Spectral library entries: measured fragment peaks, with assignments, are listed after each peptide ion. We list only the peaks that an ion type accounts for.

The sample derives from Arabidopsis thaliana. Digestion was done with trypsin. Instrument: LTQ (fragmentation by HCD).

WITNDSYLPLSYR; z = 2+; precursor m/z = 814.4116
1328.645|410 y11
1227.600|131 y10
1113.554|116 y9
998.530|187 y8
911.495|131 y7
748.437|164 y6
635.350|566 y5
425.213|83 y3
300.170|234 b2
272.175|999 a2
175.119|106 y1
159.091|303 Imm-W
136.076|141 Imm-Y
Match confidence: very high

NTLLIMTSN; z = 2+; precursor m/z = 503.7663
442.266|249 b4
329.182|317 b3
321.139|116 y3
311.171|127 b3-H2O
301.187|112 a3
220.092|475 y2
216.098|261 b2
203.066|223 y2-NH3
202.082|95 y2-H2O
188.103|110 a2
133.061|999 y1
104.053|99 Imm-M
Match confidence: very high

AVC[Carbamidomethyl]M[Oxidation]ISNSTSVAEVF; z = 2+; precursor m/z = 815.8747
1067.450|130 b10
1049.441|293 b10-H2O
879.363|108 b8
792.330|102 b7
678.292|115 b6
591.262|399 b5
478.178|189 b4
421.155|150 internal C[Carbamidomethyl]M[Oxidation]I
331.142|158 b3
300.155|999 internal VAE
265.154|691 y2
171.113|508 b2
166.086|477 y1
143.118|521 a2
133.043|113 Imm-C(cam)
120.081|323 Imm-F
102.055|183 Imm-E
Match confidence: very high

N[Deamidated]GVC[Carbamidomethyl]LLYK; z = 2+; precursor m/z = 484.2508
852.467|210 y7
795.441|140 y6
696.374|999 y5
536.344|261 y4
423.260|335 y3
387.206|421 internal C[Carbamidomethyl]LL
373.191|97 internal VC[Carbamidomethyl]L
310.176|781 y2
272.123|96 b3
244.129|260 a3
173.056|334 b2
147.113|784 y1
145.061|307 a2
136.076|758 Imm-Y
133.043|295 Imm-C(cam)
130.086|442 y1-NH3
129.102|838 y1-H2O
Match confidence: very high

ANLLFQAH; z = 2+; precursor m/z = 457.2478
615.324|190 y5
502.239|345 y4
488.281|390 internal NLLF
299.170|198 b3
227.114|392 y2
186.087|800 b2
169.060|211 b2-NH3
158.092|133 a2
156.076|607 y1
120.081|999 Imm-F
110.071|665 Imm-H
101.071|170 Imm-Q
Match confidence: high